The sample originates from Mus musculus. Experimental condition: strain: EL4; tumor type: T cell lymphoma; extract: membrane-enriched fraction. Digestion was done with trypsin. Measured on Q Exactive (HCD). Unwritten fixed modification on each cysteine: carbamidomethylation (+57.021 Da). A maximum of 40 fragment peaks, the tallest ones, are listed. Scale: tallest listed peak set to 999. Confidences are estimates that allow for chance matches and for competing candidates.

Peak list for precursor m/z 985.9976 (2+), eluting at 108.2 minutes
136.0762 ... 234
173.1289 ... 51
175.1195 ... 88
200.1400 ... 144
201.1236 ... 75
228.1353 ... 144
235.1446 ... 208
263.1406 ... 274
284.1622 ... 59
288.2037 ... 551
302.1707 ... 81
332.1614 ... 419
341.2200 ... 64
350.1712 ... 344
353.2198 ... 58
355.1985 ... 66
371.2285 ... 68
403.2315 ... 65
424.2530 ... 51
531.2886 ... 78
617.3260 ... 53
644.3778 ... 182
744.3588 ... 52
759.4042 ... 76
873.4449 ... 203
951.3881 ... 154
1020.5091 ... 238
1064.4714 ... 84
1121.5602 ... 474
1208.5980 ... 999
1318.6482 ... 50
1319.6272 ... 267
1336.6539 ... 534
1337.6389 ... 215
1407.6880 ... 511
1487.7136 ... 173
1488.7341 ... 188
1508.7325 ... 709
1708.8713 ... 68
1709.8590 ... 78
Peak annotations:
175.1195 → y1 +R
288.2037 → y2 +L
403.2315 → y3 +D
531.2886 → y4 +Q
644.3778 → y5 +L
759.4042 → y6 +D
873.4449 → y7 +N
1020.5091 → y8 +F
1121.5602 → y9 +T
1208.5980 → y10 +S
1336.6539 → y11 +Q
1407.6880 → y12 +A
1508.7325 → y13 +T
1708.8713 → y15 +SI
263.1406 → b2 +VY
350.1712 → b3 +S
1318.6482 → y11-H2O
1319.6272 → y11-NH3
332.1614 → b3-H2O
617.3260 → b6-H2O
235.1446 → a2
173.1289 → internal SI-CO
201.1236 → internal SI
284.1622 → internal SIT-H2O
302.1707 → internal SIT
136.0762 → Y immonium
Top candidate: VYSITAQSTFNDLQDLR (near certain, 99%)
Modifications: none
Elemental formula: C86H135N23O30
Bonds covered: 15 of 16